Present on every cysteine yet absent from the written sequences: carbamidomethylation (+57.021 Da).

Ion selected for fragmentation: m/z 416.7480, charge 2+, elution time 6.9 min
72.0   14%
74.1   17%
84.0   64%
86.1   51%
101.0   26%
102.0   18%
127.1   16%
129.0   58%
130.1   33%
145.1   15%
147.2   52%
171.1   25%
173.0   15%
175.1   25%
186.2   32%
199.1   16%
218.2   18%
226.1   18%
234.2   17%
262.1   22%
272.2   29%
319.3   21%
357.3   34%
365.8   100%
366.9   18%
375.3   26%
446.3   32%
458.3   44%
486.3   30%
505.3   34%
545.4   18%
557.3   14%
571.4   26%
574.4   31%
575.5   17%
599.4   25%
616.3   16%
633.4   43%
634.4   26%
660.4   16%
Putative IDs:
1. SSSIAVLR (prob. 0.75)
2. RETVISK (prob. 0.05)
More than one sequence is compatible with the scan.
Precursor neutral mass: 831.481 Da
Fragment matches (top candidate):
72.0   14% [immonium V]
74.1   17% [?]
84.0   64% [?]
86.1   51% [immonium L/I]
101.0   26% [?]
102.0   18% [?]
127.1   16% [?]
129.0   58% [?]
130.1   33% [?]
145.1   15% [?]
147.2   52% [a2]
171.1   25% [?]
173.0   15% [?]
175.1   25% [y1 or b2]
186.2   32% [?]
199.1   16% [?]
218.2   18% [?]
226.1   18% [?]
234.2   17% [a3]
262.1   22% [b3]
272.2   29% [?]
319.3   21% [?]
357.3   34% [?]
365.8   100% [?]
366.9   18% [?]
375.3   26% [b4]
446.3   32% [b5]
458.3   44% [y4]
486.3   30% [?]
505.3   34% [?]
545.4   18% [b6]
557.3   14% [?]
571.4   26% [y5]
574.4   31% [?]
575.5   17% [?]
599.4   25% [?]
616.3   16% [?]
633.4   43% [?]
634.4   26% [?]
660.4   16% [?]

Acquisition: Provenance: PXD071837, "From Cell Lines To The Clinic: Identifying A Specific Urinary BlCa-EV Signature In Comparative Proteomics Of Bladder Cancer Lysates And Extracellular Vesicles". Species of origin: Homo sapiens. Proteolysis: trypsin. Recorded with HCD fragmentation (instrument: Orbitrap Eclipse). Fragment m/z values are accurate only to about 0.5.